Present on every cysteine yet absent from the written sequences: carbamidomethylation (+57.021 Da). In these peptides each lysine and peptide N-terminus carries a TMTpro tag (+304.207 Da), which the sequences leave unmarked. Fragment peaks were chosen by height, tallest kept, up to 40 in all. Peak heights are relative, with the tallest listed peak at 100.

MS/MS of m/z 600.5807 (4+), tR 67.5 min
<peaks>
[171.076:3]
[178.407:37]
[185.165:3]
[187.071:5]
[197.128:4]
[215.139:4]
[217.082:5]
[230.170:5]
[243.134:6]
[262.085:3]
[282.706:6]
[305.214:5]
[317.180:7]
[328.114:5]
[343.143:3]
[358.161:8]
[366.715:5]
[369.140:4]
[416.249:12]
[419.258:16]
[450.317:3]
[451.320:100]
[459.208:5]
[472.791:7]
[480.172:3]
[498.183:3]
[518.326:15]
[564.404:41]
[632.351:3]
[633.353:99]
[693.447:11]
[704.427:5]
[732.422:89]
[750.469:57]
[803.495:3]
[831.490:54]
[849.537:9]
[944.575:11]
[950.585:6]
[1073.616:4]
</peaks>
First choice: NVDVVLEDTCTVGEIK, probability 99%
Mods: only the fixed ones | Molecular formula: C91[13C]14H177N21[15N]4O35S | Calculated mass: 2398.2911 Da | Error: +1.1 ppm | Matched intensity: 84% | Stretches of unproven order: D8-C10
Peak labels: y1 +K 451.32 | y2 +I 564.40 | y2^2 282.71 | y3 +E 693.45 | y4 +G 750.47 | y5 +V 849.54 | y6 +T 950.59 | b1 +N 419.26 | b2 +V 518.33 | b3 +D 633.35 | b4 +V 732.42 | b5 +V 831.49 | b6 +L 944.58 | b7 +E 1073.62 | a4 704.43 | a5 803.50 | internal GE 187.07 | internal LE-28 215.14 | internal DT 217.08 | internal LE 243.13 | internal TC 262.09 | internal LED 358.16 | internal LEDT 459.21 | intact tag 305.21

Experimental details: The sample derives from Homo sapiens. Proteolysis was carried out with trypsin. The spectra come from Orbitrap Fusion Lumos, and fragmentation was by HCD.